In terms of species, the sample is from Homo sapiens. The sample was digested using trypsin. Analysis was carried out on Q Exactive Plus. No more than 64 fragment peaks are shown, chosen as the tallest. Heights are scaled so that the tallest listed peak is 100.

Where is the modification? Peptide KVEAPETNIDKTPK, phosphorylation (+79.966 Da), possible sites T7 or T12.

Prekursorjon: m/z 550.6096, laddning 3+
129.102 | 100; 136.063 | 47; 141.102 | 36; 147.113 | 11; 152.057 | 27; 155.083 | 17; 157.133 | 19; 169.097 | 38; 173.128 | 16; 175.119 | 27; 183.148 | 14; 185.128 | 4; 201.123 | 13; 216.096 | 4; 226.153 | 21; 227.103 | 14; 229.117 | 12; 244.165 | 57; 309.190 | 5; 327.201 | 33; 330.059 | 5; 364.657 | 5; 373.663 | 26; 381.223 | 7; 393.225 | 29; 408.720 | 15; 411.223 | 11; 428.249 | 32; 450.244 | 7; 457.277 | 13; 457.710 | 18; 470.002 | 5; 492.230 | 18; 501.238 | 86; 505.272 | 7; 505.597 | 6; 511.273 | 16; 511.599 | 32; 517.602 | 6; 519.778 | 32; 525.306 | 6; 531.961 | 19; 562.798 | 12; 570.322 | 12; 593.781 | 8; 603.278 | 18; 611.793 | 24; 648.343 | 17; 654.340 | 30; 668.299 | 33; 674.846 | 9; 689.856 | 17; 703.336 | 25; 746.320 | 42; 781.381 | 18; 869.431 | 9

y5 at 668.299, y6 at 781.381 and b8 at 869.431 can be matched with the modification on T12, but not with it on T7. The modification is placed on T12, which gives KVEAPETNIDKT[+79.9663]PK.

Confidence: confident
Labelled peaks:
mz,ion
129.102,y1-H2O
244.165,y2
327.201,y3-H3PO4
668.299,y5
428.249,b4
654.340,b6
611.793,y10++
226.153,y2-H2O
781.381,y6
603.278,y10-NH3++
562.798,y10-H3PO4++
570.322,y5-H3PO4
147.113,y1
411.223,b4-NH3
869.431,b8
525.306,b5